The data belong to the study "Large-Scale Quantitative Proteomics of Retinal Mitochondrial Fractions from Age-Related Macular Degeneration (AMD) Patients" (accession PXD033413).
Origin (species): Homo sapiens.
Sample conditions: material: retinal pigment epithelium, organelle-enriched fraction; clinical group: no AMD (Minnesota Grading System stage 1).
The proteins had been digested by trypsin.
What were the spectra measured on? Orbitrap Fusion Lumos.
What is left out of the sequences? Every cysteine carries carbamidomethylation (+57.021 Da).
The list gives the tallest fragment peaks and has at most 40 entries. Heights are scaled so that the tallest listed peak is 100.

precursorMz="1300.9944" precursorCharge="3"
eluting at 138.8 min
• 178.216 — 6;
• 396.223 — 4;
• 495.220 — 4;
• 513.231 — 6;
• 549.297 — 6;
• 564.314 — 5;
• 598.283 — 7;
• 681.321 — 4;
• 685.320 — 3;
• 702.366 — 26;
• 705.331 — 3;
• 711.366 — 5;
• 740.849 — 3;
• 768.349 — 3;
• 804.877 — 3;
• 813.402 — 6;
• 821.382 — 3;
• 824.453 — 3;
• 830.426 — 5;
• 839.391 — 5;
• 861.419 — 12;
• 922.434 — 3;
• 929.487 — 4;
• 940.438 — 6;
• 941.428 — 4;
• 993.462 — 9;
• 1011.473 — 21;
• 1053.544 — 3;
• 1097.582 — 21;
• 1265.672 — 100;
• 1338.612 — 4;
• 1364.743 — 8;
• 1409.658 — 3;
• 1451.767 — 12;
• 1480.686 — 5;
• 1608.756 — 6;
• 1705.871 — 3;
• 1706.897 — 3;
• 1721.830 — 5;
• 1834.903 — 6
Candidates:
1) [Gln->pyro-Glu]-QKGDTPASATAPTEAAQIISAAGDTLSVPAPAVQPEESLK, highly likely
Mods: cyclisation to pyroglutamate on the N-terminus | Precursor error: -0.7 ppm | Explained intensity: 92% | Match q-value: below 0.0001 | Source protein: MICOS complex subunit MIC60 (IMMT, Q16891) | Position in protein: 131-170 | Organism: Homo sapiens | Precursor neutral mass: 3899.961 Da | Stretches of unproven order: Q1-T5, P6-A7, P12-E14, S20-L26, P29-A30, P31-A32, P35-K40
Peaks accounted for:
m/z 702.37: y6
m/z 830.43: y7
m/z 929.49: y8
m/z 1097.58: y10
m/z 549.30: y10²⁺
m/z 1265.67: y12
m/z 1364.74: y13
m/z 1451.77: y14
m/z 513.23: b5
m/z 681.32: b7
m/z 768.35: b8
m/z 839.39: b9
m/z 940.44: b10
m/z 1011.47: b11
m/z 1338.61: b14
m/z 1409.66: b15
m/z 705.33: b15²⁺
m/z 1480.69: b16
m/z 740.85: b16²⁺
m/z 1608.76: b17
m/z 804.88: b17²⁺
m/z 1721.83: b18
m/z 861.42: b18²⁺
m/z 1834.90: b19
m/z 813.40: y7-NH3
m/z 824.45: y16-H2O²⁺
m/z 495.22: b5-H2O
m/z 821.38: b9-H2O
m/z 922.43: b10-H2O
m/z 993.46: b11-H2O
m/z 396.22: internal-PAVQ
m/z 564.31: internal-PAPAVQ
m/z 598.28: internal-PTEAAQ